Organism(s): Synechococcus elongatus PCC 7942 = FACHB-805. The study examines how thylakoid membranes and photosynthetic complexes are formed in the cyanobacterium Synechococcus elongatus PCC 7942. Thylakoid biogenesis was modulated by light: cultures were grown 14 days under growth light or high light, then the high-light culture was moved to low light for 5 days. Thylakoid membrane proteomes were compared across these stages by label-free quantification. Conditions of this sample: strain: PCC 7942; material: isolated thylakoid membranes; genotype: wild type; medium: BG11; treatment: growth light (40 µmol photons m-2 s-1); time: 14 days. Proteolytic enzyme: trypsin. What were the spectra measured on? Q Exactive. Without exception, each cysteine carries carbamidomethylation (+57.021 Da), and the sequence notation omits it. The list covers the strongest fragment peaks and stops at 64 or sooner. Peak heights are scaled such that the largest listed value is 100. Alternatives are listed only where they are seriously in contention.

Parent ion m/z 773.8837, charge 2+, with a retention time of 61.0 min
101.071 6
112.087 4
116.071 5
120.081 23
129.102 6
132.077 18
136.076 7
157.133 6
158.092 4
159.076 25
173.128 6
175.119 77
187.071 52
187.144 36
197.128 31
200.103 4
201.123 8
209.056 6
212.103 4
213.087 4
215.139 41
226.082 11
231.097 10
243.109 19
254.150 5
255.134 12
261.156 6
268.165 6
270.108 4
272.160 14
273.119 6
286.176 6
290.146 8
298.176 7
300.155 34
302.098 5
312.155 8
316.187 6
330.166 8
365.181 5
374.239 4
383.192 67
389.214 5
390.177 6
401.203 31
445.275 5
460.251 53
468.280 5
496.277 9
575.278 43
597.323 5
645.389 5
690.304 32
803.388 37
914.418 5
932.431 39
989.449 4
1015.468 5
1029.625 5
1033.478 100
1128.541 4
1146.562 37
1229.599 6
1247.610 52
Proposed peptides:
1. DAITLTEIDDAVDR - 99%
Calculated mass: 1545.7522 Da | Precursor mass error: +0.4 ppm | Explained intensity: 81% | Protein's organism: Synechococcus elongatus | Neutral mass: 1545.753 Da | Stretches of unproven order: D1-A2
Peak annotations:
* 112.087 = R-NH3 immonium
* 158.092 = y1-NH3
* 159.076 = a2
* 175.119 = y1
* 187.071 = b2
* 187.144 = int IT-CO
* 197.128 = int IT-H2O
* 213.087 = int TE-H2O
* 215.139 = int IT
* 231.097 = int TE
* 268.165 = int AIT-H2O
* 272.160 = a3
* 273.119 = y2-NH3
* 286.176 = int AIT
* 290.146 = y2
* 298.176 = int TLT-H2O
* 300.155 = b3
* 302.098 = int DDA
* 316.187 = int TLT
* 383.192 = b4-H2O
* 389.214 = y3
* 401.203 = b4
* 460.251 = y4
* 496.277 = b5-H2O
* 575.278 = y5
* 597.323 = b6-H2O
* 690.304 = y6
* 803.388 = y7
* 914.418 = y8-H2O
* 932.431 = y8
* 1015.468 = y9-H2O
* 1033.478 = y9
* 1146.562 = y10
* 1229.599 = y11-H2O
* 1247.610 = y11